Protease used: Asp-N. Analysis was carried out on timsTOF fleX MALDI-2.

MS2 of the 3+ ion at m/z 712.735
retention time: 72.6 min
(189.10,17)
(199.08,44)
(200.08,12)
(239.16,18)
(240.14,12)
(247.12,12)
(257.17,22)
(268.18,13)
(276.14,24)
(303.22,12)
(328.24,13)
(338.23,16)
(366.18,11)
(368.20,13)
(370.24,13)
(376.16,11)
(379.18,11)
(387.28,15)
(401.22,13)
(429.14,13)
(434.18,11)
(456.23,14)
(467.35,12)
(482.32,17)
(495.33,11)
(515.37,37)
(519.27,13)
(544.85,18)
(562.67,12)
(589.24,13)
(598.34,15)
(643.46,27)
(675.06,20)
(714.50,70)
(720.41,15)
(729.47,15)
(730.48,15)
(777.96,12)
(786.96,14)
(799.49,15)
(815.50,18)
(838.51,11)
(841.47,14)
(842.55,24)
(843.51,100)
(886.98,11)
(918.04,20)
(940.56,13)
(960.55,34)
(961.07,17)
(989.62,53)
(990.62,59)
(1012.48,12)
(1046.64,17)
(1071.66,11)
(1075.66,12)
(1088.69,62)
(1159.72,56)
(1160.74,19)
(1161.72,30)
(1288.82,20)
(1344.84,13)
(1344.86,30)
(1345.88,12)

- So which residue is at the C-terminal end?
  L/I (leucine or isoleucine).

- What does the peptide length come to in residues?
  A total of 20 residues.

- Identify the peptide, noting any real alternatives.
  DTSFGGNLGKAVFQAKKRVL
Conf.: high

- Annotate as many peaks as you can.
  370.24 (y3-17), 515.37 (y4), 544.85 (y9(2+)), 643.46 (y5), 714.50 (y6), 729.47 (y13(2+)), 842.55 (y7), 843.51 (y16(2+)), 960.55 (y18(2+)), 989.62 (y8), 990.62 (y8 13C), 1071.66 (y9-17), 1088.69 (y9), 1159.72 (y10), 1344.86 (y12)

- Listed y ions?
  y4, y5, y6, y7, y8, y9, y10, y12, y13, y16 and y18.